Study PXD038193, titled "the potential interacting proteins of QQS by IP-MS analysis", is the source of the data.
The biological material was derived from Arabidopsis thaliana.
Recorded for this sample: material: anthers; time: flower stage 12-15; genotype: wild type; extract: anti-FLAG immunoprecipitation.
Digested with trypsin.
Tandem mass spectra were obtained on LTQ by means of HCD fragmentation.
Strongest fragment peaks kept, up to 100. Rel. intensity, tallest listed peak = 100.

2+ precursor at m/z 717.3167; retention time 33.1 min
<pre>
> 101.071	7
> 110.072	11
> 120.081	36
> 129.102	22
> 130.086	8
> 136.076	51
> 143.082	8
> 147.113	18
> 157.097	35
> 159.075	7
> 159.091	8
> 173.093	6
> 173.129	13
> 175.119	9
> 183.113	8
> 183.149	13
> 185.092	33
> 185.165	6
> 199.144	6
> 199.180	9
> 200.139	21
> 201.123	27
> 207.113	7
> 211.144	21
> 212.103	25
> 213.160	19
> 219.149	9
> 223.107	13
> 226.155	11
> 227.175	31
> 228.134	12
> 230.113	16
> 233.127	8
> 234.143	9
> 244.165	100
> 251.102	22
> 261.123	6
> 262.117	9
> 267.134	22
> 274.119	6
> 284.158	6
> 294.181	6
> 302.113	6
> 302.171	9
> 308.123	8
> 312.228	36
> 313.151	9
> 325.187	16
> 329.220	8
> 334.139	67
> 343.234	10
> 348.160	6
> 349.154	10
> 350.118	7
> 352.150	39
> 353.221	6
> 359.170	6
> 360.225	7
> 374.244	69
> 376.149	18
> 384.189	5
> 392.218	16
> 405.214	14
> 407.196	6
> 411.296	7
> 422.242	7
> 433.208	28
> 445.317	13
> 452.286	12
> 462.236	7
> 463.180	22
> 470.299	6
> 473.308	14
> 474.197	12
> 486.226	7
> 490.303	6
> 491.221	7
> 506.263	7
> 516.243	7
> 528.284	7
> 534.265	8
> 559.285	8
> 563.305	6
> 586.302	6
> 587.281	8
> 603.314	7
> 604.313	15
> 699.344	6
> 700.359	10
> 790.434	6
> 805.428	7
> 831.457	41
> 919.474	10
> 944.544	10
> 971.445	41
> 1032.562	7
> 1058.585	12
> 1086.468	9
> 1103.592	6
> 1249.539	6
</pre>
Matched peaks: {"y_1 +K": 147.113, "y_2 +F": 294.181, "y_4 +FS": 528.284, "y_9": 971.445, "y_9++": 486.226, "y_10 +D": 1086.468, "y_11 +Y": 1249.539, "b_2 +SP": 185.092, "b_4 +YD": 463.180, "y_1-H2O": 129.102, "y_1-NH3": 130.086, "a_2": 157.097, "imm F": 120.081, "imm Y": 136.076}
Putative peptide: SPYDPSSGDFSFK
Estimated confidence: secure
PTMs: none | Monoisotopic mass: 1432.6147 Da | Precursor error: +2.9 ppm | Explained intensity: 20% | Neutral mass: 1432.619 Da
Looks chimeric with: AASFNIIPSSTGAAK, 2+, precursor 717.88. Ions: b_2 143.082, b_3 230.113, b_5 491.221, b_6 604.313, y_9 831.457, y_10 944.544, y_11 1058.585